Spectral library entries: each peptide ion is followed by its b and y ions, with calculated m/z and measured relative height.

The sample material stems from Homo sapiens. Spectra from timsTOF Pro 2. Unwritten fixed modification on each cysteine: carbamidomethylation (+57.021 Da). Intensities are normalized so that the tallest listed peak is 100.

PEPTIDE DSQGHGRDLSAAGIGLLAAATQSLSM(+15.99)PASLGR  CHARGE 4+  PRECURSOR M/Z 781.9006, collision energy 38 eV
```text
232.140, 7 <y2>
300.677, 32 <y6 2+>
331.125, 54 <b3>
345.224, 32 <y3>
374.195, 27 <y7 2+>
417.711, 16 <y8 2+>
427.181, 42 <b8 2+>
432.257, 23 <y4>
483.723, 7 <b9 2+>
503.294, 40 <y5>
525.205, 7 <b5>
527.239, 31 <b10 2+>
562.758, 18 <b11 2+>
598.276, 8 <b12 2+>
600.346, 100 <y6>
626.787, 34 <b13 2+>
632.322, 7 <y12 2+>
683.329, 17 <b14 2+>
711.840, 58 <b15 2+>
738.328, 13 <b7>
747.382, 17 <y7>
768.382, 36 <b16 2+>
824.924, 37 <b17 2+>
834.414, 38 <y8>
860.442, 24 <b18 2+>
880.472, 39 <y18 2+>
895.961, 46 <b19 2+>
931.479, 17 <b20 2+>
947.498, 21 <y9>
965.525, 44 <y20 2+>
982.003, 7 <b21 2+>
1034.530, 44 <y10>
1046.032, 30 <b22 2+>
1053.471, 7 <b10>
1089.549, 7 <b23 2+>
1146.091, 7 <b24 2+>
1162.589, 19 <y11>
1252.567, 17 <b13>
1263.636, 8 <y12>
1300.695, 16 <y27 2+>
1347.169, 36 <b28 2+>
1365.651, 26 <b14>
1475.738, 34 <b31 2+>
1535.756, 7 <b16>
```

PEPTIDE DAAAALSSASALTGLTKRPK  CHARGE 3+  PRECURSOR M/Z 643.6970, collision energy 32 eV
```text
258.108, 77 <b3>
621.880, 93 <y12 2+>
629.409, 41 <y5>
665.396, 51 <y13 2+>
708.912, 100 <y14 2+>
765.454, 46 <y15 2+>
799.515, 43 <y7>
800.973, 49 <y16 2+>
836.491, 46 <y17 2+>
900.562, 56 <y8>
1013.647, 52 <y9>
```

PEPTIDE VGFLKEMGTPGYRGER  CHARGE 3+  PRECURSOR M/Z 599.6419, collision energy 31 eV
```text
304.162, 9 <y2>
304.166, 20 <b3>
417.250, 17 <b4>
417.714, 19 <y7 2+>
496.749, 44 <y9 2+>
562.269, 100 <y10 2+>
626.791, 86 <y11 2+>
674.387, 7 <b6>
690.838, 39 <y12 2+>
747.380, 21 <y13 2+>
747.382, 35 <b14 2+>
820.914, 21 <y14 2+>
849.425, 22 <y15 2+>
862.449, 19 <b8>
1060.550, 32 <b10>
1123.531, 22 <y10>
```

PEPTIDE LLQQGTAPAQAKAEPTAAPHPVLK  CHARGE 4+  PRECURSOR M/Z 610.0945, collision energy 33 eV
```text
227.175, 38 <b2>
297.192, 22 <y5 2+>
345.719, 49 <y6 2+>
355.234, 7 <b3>
359.265, 37 <y3>
381.237, 41 <y7 2+>
456.318, 100 <y4>
467.279, 28 <y9 2+>
515.806, 39 <y10 2+>
580.327, 7 <y11 2+>
593.377, 39 <y5>
690.430, 38 <y6>
715.412, 24 <y14 2+>
761.467, 37 <y7>
779.441, 19 <y15 2+>
814.960, 16 <y16 2+>
832.504, 29 <y8>
863.486, 7 <y17 2+>
874.471, 27 <b18 2+>
933.552, 7 <y9>
1008.547, 16 <b10>
1030.604, 30 <y10>
1230.684, 7 <y12>
1358.779, 7 <y13>
```

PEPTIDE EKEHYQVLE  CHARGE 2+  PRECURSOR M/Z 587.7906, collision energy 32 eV
```text
261.145, 35 <y2>
387.187, 63 <b3>
488.271, 39 <y4>
524.246, 100 <b4>
687.310, 23 <b5>
788.394, 47 <y6>
914.437, 37 <b7>
917.436, 47 <y7>
1027.521, 65 <b8>
```

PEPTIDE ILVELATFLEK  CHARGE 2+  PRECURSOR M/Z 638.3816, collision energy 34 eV
```text
227.175, 86 <b2>
389.239, 92 <y3>
455.286, 17 <b4>
536.308, 88 <y4>
568.370, 39 <b5>
637.356, 73 <y5>
708.393, 79 <y6>
821.477, 41 <y7>
950.519, 100 <y8>
1049.588, 15 <y9>
1162.672, 35 <y10>
```

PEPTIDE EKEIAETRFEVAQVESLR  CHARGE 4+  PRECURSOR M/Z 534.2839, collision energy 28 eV
```text
258.145, 41 <b2>
288.203, 24 <y2>
302.177, 63 <y5 2+>
375.235, 98 <y3>
387.187, 31 <b3>
500.271, 19 <b4>
504.278, 22 <y4>
515.780, 42 <y9 2+>
552.788, 72 <b9 2+>
571.309, 40 <b5>
589.314, 10 <y10 2+>
603.346, 81 <y5>
617.309, 49 <b10 2+>
666.843, 100 <b11 2+>
667.365, 39 <y11 2+>
700.351, 29 <b6>
702.362, 62 <b12 2+>
731.405, 39 <y6>
766.391, 9 <b13 2+>
957.500, 43 <b8>
1104.568, 9 <b9>
1233.611, 9 <b10>
1403.717, 9 <b12>
```

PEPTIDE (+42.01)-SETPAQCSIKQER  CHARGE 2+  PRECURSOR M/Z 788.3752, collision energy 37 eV
```text
259.092, 68 <b2>
360.140, 75 <b3>
432.220, 36 <y3>
457.193, 53 <b4>
560.315, 71 <y4>
673.399, 14 <y5>
760.431, 62 <y6>
816.319, 100 <b7>
920.462, 28 <y7>
1048.520, 36 <y8>
1119.557, 36 <y9>
1216.610, 61 <y10>
1401.631, 15 <b12>
```

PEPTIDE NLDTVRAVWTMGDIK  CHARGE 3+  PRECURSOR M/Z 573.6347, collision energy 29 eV
```text
475.244, 100 <y8 2+>
543.277, 14 <b5>
644.329, 61 <b11 2+>
688.871, 76 <y12 2+>
699.378, 73 <b6>
730.354, 53 <b13 2+>
746.385, 91 <y13 2+>
```

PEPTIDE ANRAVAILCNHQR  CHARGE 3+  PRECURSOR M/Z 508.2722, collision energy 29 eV
```text
303.178, 22 <y2>
342.188, 6 <b3>
357.659, 14 <y5 2+>
413.226, 32 <b4>
414.201, 41 <y6 2+>
440.236, 13 <y3>
485.269, 6 <b9 2+>
512.294, 24 <b5>
554.279, 40 <y4>
583.331, 100 <b6>
591.314, 6 <y10 2+>
610.819, 21 <b11 2+>
674.849, 11 <b12 2+>
696.415, 16 <b7>
714.310, 86 <y5>
809.499, 28 <b8>
827.394, 30 <y6>
940.478, 12 <y7>
969.530, 11 <b9>
1083.573, 7 <b10>
```

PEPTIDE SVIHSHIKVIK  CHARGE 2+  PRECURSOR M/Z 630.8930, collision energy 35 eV
```text
260.197, 84 <y2>
359.265, 67 <y3>
437.251, 61 <b4>
487.360, 72 <y4>
524.283, 62 <b5>
600.444, 28 <y5>
661.342, 63 <b6>
737.503, 100 <y6>
774.426, 42 <b7>
824.535, 83 <y7>
902.521, 55 <b8>
961.594, 26 <y8>
1001.589, 80 <b9>
1074.678, 13 <y9>
1114.673, 29 <b10>
```